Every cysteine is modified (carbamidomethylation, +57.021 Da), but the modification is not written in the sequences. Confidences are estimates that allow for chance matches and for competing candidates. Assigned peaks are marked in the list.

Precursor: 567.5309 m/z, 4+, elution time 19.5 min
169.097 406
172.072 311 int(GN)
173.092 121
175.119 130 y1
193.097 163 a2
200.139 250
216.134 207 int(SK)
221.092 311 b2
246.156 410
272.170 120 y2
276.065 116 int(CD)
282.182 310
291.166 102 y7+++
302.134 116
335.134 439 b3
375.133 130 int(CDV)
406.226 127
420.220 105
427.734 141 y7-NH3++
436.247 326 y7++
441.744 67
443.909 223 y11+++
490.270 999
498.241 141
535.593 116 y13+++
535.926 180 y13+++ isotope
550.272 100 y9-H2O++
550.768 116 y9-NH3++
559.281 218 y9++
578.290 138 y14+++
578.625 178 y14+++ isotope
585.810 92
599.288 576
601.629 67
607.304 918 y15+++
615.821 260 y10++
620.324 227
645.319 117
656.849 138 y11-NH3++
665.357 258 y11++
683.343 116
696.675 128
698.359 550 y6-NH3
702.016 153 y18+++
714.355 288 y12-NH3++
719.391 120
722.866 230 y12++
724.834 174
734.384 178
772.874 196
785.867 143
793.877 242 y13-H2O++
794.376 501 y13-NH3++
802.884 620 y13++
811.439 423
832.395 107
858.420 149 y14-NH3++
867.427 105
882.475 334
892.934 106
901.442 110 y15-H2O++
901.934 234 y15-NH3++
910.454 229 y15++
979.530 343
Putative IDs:
1) YGNISKCDVIMDRETGRPR	near certain, 99%
Theoretical neutral mass: 2266.0947 Da
Backbone bonds with an ion: 13 of 18
Measured neutral mass: 2266.094 Da
Likely co-fragmented peptide: GVPALVTHDAR, charge 2, m/z 568.32; its peaks: y2 246.156, y4 498.241, y5 599.288, y7 811.439, y8 882.475, y9 979.530

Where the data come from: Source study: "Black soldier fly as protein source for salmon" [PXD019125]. This sample is of Salmo salar origin. Recorded for this sample: material: skin mucus; time: 7 weeks of feeding. Protein cleavage by trypsin. Tandem mass spectra were obtained on Q Exactive by means of HCD fragmentation.